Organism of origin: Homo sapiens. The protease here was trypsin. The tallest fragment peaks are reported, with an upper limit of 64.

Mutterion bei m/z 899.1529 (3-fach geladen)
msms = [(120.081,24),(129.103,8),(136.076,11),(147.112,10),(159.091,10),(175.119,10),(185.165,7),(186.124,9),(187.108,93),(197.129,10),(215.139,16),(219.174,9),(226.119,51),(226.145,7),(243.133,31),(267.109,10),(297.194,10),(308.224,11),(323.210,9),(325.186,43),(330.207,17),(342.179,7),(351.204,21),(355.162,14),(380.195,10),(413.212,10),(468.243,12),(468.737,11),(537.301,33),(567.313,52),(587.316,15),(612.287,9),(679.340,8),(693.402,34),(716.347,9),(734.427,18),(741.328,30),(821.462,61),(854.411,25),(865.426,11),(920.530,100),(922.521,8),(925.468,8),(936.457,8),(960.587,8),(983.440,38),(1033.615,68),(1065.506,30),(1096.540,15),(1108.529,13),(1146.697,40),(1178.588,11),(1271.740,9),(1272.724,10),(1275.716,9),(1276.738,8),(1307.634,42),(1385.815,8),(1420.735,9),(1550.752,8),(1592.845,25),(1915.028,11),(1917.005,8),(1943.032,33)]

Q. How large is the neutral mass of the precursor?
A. In daltons, 2694.437, from (m/z − 1.00728) × 3.

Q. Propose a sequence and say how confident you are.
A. LEPQVPEQWAELELIVQRPGPVPA
Assignment confidence: confident, 99%

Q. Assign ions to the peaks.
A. y2 at 187.11 | y6 at 537.30 | y7 at 693.40 | y8 at 821.46 | y9 at 920.53 | y10 at 1033.62 | y11 at 1146.70 | b2 at 243.13 | b4 at 468.24 | b5 at 567.31 | b10 at 1178.59 | b11 at 1307.63 | a2 at 215.14 | int(VP) at 197.13 | int(PQ) at 226.12 | int(PQV) at 325.19 | int(PGPV) at 351.20 | int(EPQ) at 355.16 | int(PQVPEQ) at 679.34 | imm W at 159.09

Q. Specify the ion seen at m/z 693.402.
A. That peak, m/z 693.402, is y7: the last 7 residues (RPGPVPA), charge 1+.

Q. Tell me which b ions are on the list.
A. b2, b4, b5, b10 and b11.